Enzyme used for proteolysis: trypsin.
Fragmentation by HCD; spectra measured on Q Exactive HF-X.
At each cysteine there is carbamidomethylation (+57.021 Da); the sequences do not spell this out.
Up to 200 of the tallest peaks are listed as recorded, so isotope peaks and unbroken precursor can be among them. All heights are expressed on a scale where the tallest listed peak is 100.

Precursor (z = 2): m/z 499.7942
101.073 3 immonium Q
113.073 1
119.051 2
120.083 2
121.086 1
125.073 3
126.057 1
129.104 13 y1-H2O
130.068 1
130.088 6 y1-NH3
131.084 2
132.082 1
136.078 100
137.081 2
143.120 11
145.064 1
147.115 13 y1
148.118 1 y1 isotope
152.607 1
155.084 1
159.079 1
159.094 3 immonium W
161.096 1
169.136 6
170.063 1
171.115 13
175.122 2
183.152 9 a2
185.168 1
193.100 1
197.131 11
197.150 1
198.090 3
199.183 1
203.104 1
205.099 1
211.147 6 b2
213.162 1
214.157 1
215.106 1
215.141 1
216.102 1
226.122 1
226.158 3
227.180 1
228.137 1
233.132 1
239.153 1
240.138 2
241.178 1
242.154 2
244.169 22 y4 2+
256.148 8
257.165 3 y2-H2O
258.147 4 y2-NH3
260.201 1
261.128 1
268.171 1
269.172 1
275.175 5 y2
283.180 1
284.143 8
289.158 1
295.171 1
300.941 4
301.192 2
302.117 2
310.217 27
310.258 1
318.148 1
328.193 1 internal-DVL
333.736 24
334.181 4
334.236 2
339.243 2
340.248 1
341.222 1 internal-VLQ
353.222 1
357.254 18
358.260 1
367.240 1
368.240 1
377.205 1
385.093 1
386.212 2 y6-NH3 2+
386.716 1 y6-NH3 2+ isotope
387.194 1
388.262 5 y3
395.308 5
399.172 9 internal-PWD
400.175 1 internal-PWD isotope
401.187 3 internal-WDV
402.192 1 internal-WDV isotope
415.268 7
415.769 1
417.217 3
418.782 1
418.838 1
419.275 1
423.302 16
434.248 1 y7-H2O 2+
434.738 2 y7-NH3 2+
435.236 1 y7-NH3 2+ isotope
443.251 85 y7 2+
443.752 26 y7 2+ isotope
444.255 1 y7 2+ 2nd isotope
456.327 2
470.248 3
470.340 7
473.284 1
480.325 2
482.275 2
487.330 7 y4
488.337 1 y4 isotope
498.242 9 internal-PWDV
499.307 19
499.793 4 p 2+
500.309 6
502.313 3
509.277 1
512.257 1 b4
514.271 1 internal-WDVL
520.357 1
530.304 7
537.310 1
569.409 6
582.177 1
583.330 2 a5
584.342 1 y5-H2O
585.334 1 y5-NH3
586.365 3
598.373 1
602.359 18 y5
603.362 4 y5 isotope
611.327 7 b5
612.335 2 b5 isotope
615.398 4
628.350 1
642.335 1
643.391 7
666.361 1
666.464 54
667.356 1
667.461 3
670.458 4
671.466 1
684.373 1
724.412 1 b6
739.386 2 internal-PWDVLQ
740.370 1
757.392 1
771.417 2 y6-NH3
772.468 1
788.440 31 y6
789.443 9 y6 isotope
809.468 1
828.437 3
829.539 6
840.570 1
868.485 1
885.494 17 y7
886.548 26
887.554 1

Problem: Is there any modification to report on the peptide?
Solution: Nope.

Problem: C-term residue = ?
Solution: The residue is lysine (K).

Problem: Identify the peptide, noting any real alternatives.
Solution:
- IPWDVLQK	confident
Looks chimeric with: GTGITLVPLK [z=2] - b2 159.079, b3 216.102, y2 260.201, y3 357.254, y4 456.327, y5 569.409, y6 670.458, y8 840.570